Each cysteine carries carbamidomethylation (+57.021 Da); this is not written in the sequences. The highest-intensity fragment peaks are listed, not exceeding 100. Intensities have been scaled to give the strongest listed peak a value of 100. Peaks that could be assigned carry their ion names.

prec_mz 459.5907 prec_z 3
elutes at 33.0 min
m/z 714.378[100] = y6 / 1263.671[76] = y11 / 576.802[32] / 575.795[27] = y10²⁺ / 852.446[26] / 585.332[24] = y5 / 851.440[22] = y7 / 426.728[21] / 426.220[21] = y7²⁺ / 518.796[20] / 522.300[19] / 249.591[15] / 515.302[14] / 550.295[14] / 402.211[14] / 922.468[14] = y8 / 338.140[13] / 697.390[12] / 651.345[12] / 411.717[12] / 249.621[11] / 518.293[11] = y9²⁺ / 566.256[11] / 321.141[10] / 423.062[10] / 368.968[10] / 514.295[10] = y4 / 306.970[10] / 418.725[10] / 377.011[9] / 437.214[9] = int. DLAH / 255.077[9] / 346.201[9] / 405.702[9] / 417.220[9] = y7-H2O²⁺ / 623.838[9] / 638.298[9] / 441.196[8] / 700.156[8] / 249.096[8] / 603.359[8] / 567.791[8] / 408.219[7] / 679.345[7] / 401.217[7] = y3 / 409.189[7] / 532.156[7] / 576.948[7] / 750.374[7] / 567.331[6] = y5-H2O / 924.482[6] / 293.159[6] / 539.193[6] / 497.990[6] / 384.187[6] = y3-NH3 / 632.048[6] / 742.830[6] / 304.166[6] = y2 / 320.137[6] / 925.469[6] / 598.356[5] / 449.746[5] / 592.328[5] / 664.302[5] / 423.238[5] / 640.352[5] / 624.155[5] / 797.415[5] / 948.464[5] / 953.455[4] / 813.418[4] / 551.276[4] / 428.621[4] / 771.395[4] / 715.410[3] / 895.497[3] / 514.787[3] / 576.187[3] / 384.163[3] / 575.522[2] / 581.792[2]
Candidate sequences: {"ILDLAHEALPER": 0.99}
Modifications: none; Molecular formula: C61H101N17O19; Calculated monoisotopic mass: 1375.7460 Da; Mass error: +3.1 ppm; Intensity explained: 38%; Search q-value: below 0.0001; Species: Brucella abortus; Precursor neutral mass: 1375.750 Da; Order not shown by the fragments: E11-R12

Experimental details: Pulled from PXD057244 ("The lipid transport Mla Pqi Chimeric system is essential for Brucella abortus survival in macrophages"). Species of origin: Brucella abortus. Experimental condition: material: cell lysate; extract: Strep-tag affinity pull-down of MpcA (MagStrep XT beads). Protease for the digest: trypsin. Acquisition was done on timsTOF Pro.